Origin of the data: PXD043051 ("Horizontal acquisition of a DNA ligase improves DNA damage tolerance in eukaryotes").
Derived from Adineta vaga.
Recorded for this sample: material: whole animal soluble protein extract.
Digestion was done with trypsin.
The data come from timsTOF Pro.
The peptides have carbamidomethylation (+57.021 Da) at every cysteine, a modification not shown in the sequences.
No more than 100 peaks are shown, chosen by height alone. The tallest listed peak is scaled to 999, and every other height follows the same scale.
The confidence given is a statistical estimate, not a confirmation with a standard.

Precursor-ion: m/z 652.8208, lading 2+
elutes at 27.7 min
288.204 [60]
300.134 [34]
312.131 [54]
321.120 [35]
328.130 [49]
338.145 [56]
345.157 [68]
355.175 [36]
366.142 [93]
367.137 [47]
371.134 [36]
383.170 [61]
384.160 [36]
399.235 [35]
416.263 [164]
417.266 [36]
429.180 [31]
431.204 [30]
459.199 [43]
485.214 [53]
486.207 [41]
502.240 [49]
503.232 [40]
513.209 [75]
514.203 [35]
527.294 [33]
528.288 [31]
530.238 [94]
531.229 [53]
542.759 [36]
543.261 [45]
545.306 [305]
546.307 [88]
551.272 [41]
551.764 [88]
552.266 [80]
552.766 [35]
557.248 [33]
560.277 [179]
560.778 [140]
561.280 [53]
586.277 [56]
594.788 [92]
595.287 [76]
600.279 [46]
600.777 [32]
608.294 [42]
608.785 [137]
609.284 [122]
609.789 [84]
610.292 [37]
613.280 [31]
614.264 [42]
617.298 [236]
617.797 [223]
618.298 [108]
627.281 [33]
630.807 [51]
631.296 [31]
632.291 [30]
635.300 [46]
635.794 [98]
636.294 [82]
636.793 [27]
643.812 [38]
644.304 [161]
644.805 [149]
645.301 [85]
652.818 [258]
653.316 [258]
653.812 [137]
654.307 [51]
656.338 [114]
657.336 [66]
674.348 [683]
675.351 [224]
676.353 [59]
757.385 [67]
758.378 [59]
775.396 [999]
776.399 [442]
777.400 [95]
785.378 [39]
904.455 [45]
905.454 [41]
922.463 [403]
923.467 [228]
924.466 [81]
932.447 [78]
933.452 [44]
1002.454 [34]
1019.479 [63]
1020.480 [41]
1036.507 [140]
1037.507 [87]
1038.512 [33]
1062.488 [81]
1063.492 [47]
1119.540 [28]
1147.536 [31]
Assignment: ANT[Dehydrated]NFTEEQIR (confidence 0.90)
Intensity explained: 81%
Bond coverage: 9 of 10
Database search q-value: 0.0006
Observed mass: 1303.627 Da
Fragment annotation: 775.396 y6, 674.348 y5, 776.399 y6 iso1, 922.463 y7, 545.306 y4, 652.818 p^2+, 653.316 p^2+ iso1, 617.298 y10^2+, 923.467 y7 iso1, 675.351 y5 iso1, 617.797 y10^2+ iso1, 560.277 y9^2+, 416.263 y3, 644.304 p-NH3^2+, 644.805 p-NH3^2+ iso1, 560.778 y9^2+ iso1, 1036.507 y8, 608.785 y10-NH3^2+, 653.812 p^2+ iso2, 609.284 y10-NH3^2+ iso1, 656.338 y5-H2O, 618.298 y10^2+ iso2, 777.400 y6 iso2, 530.238 b5, 366.142 b4-NH3, 546.307 y4 iso1, 551.764 y9-NH3^2+, 1037.507 y8 iso1, 645.301 p-NH3^2+ iso2, 609.789 y10-NH3^2+ iso2, 924.466 y7 iso2, 552.266 y9-NH3^2+ iso1, 513.209 b5-NH3, 345.157 int T[Dehydrated]NF, 757.385 y6-H2O, 657.336 y5-H2O iso1, 1019.479 y8-NH3, 383.170 b4, 288.204 y2, 676.353 y5 iso2, 312.131 int NT[Dehydrated]N, 561.280 y9^2+ iso2, 654.307 p^2+ iso3, 502.240 a5, 904.455 y7-H2O, 459.199 int NT[Dehydrated]NF, 608.294 y10-H2O^2+, 614.264 b6-NH3, 551.272 y9-H2O^2+, 1020.480 y8-NH3 iso1, 905.454 y7-H2O iso1, 643.812 p-H2O^2+, 610.292 y10-NH3^2+ iso3, 417.266 y3 iso1, 355.175 a4, 552.766 y9-NH3^2+ iso2, 399.235 y3-NH3, 1038.512 y8 iso2, 527.294 y4-H2O, 613.280 b6-H2O, 1119.540 y9